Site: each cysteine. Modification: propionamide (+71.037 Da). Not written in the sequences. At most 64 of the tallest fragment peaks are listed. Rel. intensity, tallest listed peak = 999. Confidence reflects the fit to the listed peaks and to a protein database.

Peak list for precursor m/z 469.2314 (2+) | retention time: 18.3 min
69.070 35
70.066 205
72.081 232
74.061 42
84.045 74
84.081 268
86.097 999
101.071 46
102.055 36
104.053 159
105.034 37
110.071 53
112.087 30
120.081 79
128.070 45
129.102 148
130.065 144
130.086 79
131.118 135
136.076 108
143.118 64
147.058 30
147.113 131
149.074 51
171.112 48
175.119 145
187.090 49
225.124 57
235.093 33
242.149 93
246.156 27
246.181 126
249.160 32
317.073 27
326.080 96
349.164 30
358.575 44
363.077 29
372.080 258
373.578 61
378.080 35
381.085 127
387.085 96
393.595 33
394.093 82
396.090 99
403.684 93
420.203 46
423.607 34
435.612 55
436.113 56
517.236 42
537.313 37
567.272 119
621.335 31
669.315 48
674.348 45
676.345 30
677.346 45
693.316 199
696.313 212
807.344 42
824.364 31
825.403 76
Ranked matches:
1) IQEFACR | 0.99
Modifications: only the fixed ones | Theoretical neutral mass: 936.4487 Da | Backbone bonds with an ion: 6 of 6 | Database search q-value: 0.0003 | Species: Homo sapiens | Precursor neutral mass: 936.448 Da | Order not shown by the fragments: none
Peak annotations:
84.045 → Imm-E-H2O
86.097 → Imm-L/I
101.071 → Imm-Q
102.055 → Imm-E
112.087 → Imm-R-NH3
120.081 → Imm-F
175.119 → y1
225.124 → b2-NH3
242.149 → b2
349.164 → y2
403.684 → y6-H2O++
420.203 → y3
567.272 → y4
696.313 → y5
807.344 → y6-NH3
824.364 → y6

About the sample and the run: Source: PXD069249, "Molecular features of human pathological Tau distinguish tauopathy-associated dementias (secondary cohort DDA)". The biological source of the sample is Homo sapiens. Brain homogenised, sarkosyl-insoluble fraction isolated, FASP digestion with trypsin, C18 desalting; nanoLC (120 min gradient, C18) on Q Exactive, label-free DDA with HCD. Proteolytic enzyme: trypsin. Instrument: Q Exactive HF (fragmentation by HCD).